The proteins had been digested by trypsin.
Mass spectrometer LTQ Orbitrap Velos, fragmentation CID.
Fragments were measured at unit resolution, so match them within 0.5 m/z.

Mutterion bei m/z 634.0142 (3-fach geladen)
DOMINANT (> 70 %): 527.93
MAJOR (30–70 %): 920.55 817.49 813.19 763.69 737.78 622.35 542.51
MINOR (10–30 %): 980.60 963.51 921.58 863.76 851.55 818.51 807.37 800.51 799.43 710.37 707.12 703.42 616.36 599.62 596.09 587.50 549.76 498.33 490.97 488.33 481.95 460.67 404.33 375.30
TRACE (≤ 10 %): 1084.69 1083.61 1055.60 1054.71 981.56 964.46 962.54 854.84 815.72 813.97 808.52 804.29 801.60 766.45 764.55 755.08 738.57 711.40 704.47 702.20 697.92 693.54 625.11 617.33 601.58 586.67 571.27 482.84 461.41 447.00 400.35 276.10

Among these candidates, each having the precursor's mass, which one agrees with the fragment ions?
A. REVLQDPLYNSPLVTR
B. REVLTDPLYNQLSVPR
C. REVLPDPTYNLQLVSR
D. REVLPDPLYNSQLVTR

D; REVLPDPLYNSQLVTR. Ion matches (b and y): 9 for A, 8 for B, 7 for C and 23 for D.

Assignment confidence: 99%
Assigned peaks: 276.10 y2 +TR, 375.30 y3 +V, 488.33 y4 +L, 616.36 y5 +Q, 703.42 y6 +S, 817.49 y7 +N, 980.60 y8 +Y, 490.97 y8(2+), 596.09 y10(2+) +PL, 498.33 b4, 710.37 b6 +PD, 807.37 b7 +P, 404.33 b7(2+), 920.55 b8 +L, 460.67 b8(2+), 1083.61 b9 +Y, 542.51 b9(2+), 599.62 b10(2+) +N, 707.12 b12(2+) +SQ, 763.69 b13(2+) +L, 813.19 b14(2+) +V, 962.54 y8-H2O, 963.51 y8-NH3, 481.95 y8-H2O(2+), 697.92 b12-H2O(2+), 863.76 b15(2+) or y15-H2O(2+), 617.33 y5 isotope, 704.47 y6 isotope, 711.40 b6 isotope, 808.52 b7 isotope, 818.51 y7 isotope, 921.58 b8 isotope, 964.46 y8-NH3 isotope, 981.56 y8 isotope